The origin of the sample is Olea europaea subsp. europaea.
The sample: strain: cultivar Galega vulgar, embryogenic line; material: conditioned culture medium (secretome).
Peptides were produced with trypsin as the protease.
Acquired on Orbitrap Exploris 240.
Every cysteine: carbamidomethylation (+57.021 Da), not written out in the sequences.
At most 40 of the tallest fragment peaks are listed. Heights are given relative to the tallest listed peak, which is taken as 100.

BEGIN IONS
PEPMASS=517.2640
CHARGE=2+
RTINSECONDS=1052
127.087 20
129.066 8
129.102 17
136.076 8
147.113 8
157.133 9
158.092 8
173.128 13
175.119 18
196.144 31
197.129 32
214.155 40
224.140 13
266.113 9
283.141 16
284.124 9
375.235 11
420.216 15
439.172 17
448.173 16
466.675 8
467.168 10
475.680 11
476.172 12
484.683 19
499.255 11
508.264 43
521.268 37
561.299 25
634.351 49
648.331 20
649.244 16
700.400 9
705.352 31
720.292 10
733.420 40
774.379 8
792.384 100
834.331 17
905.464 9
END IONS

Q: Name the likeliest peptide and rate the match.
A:
1. QLSGSGESLR (prob. 90%)

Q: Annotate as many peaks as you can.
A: 158.092 is y(1)-NH3 | 175.119 is y(1) | 214.155 is a(2) | 224.140 is b(2)-H2O | 375.235 is y(3) | 508.264 is p-H2O++ | 561.299 is y(5) | 648.331 is y(6) | 705.352 is y(7) | 774.379 is y(8)-H2O | 792.384 is y(8) | 905.464 is y(9)

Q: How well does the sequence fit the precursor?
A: The m/z calculates to 517.2673, so the error is -6.3 ppm.

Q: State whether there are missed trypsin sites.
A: The peptide contains none.